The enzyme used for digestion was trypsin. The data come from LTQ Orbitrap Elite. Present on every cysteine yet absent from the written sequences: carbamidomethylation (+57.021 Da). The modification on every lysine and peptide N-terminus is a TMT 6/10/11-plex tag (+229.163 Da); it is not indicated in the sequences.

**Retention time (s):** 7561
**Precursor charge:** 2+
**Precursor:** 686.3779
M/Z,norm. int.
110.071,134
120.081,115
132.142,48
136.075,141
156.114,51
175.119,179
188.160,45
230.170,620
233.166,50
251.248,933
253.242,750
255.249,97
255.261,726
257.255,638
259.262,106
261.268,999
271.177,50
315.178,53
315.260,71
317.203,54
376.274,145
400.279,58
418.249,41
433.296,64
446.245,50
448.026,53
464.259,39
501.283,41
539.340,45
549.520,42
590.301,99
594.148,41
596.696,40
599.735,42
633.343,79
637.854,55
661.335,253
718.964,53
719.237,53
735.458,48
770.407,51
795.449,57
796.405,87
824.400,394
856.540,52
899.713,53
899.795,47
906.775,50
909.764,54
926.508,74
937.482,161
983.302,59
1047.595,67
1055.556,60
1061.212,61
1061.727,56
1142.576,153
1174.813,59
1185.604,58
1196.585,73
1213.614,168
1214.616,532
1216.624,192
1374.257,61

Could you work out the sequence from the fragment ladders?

Taking the precursor at m/z 686.3779 with its charge of 2+, we get a neutral mass of 1370.741 Da.

y ladder as read from the C-terminus, with water plus a proton (19.018) as the base:
y1 175.119: +156.101 = R
y(n) 926.508: +751.389 = a stretch of undetermined residues
y(n) 1055.556: +129.048 = E
Remaining mass between the last y ion and MH+: 316.19 = S with the terminal +229.16

From a start of one proton (1.007), the b ions read from the N-terminal end:
b1 317.203: +316.196 = S with the terminal +229.16
b2 446.245: +129.042 = E
b4 590.301: +144.056 = possibly G + S (order not shown)
b5 661.335: +71.034 = A
b6 824.400: +163.065 = Y
b7 937.482: +113.082 = L/I
Remaining mass between the last b ion and MH+ - H2O: 416.26 = a stretch of undetermined residues

Joining the ladders at b 937.482 and y 175.119: 260.15 = possibly F + L/I (order not shown)

These steps get as far as SE[144.056]AYL[260.15]R, leaving the gaps open. Any L could be I.

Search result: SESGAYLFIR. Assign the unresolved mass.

The gap of 144.056 is SG, calculated 144.053.
The gap of 260.15 is FI, calculated 260.152.
Its calculated mass is 1370.740 Da, and the precursor gives 1370.741.

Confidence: 0.99
Assignments: imm. F (120.081) | imm. Y (136.075) | y1 (175.119) | tag ion (230.170) | y2-17 (271.177) | b1 (317.203) | a2 (418.249) | b2 (446.245) | b4 (590.301) | a5 (633.343) | b5 (661.335) | a6 (796.405) | b6 (824.400) | y8 (926.508) | b7 (937.482) | y9 (1055.556)